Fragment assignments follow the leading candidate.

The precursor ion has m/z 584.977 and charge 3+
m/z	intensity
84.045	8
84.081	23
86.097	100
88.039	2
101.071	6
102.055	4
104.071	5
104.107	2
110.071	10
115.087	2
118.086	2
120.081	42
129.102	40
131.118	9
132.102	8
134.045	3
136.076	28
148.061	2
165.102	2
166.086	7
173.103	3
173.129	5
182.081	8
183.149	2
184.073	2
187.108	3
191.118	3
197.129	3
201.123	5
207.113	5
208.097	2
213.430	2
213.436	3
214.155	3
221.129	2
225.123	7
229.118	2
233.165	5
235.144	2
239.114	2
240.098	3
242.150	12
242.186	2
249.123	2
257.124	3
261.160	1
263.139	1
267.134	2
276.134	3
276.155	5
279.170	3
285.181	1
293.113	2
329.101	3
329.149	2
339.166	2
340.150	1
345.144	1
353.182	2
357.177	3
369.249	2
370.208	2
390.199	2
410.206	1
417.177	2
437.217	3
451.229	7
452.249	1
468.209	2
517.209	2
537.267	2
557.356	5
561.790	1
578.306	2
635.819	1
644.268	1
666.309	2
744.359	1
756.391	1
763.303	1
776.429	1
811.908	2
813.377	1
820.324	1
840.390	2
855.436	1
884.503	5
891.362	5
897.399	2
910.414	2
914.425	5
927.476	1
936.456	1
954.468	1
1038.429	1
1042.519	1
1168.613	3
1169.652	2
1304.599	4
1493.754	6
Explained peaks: immonium E-H2O 84.045; immonium K-NH3 84.081; immonium L/I 86.097; immonium D 88.039; immonium Q 101.071; immonium E 102.055; immonium F 120.081; y1 148.061; a2 214.155; b2-NH3 225.123; b2 242.150; y2 276.155; b3-NH3 353.182; internal QLD 357.177; b3 370.208; y3 390.199; y4 537.267; y9++ 578.306; y10++ 635.819; y5 666.309; y12++ 756.391; y13-NH3++ 811.908; y6 813.377; y7-NH3 897.399; y7 914.425; y8 1042.519; y12-H2O 1493.754
Ranked matches:
- IQQLDLKTFEFNKE	99%
Mods: none; Calculated mass: 1751.9094 Da; Bonds covered: 12 of 13; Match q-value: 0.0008; Species: Homo sapiens; Neutral mass: 1751.909 Da

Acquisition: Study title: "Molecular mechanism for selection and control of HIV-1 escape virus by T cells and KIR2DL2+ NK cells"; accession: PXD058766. Species in the dataset: Homo sapiens and Human immunodeficiency virus 1. Conditions of this sample: strain: CD4.221-C*12:02; material: B lymphoblastoid cells; treatment: HIV-1 NL4-3 PolV472A infection; genotype: virus Pol V472A mutant; time: 3 days post infection; extract: HLA class I peptides (W6/32 immunoprecipitation); fraction: odd fraction pool. Protease: none. The peptides were measured on Q Exactive HF.